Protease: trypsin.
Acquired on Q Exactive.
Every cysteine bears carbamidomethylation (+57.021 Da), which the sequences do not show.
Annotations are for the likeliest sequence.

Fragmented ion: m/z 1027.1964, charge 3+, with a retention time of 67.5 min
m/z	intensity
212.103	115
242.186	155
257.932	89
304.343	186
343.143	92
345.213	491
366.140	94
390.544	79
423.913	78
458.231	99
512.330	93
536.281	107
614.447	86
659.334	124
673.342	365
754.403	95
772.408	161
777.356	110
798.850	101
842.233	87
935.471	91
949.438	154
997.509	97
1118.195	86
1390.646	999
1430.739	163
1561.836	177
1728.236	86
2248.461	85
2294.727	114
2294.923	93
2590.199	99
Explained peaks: 345.213 [y3 +PTK] | 777.356 [y7] | 949.438 [y9 +TA] | 1390.646 [y13] | 536.281 [b5] | 673.342 [b6 +H] | 772.408 [b7 +V] | 935.471 [b8 +Y] | 1561.836 [b14] | 754.403 [b7-H2O] | 659.334 [b12-H2O²⁺] | 1430.739 [b13-H2O] | 212.103 [internal-PN] | 242.186 [internal-LK] | 343.143 [internal-PNM]
Best match: ALVDHHVYLEGTLLKPNMVTAGQSCPTK, good
Modified residues: only the fixed ones
Molecular formula: C135H219N37O41S2
Theoretical neutral mass: 3078.5631 Da
Bond coverage: 9 of 27
Measured neutral mass: 3078.567 Da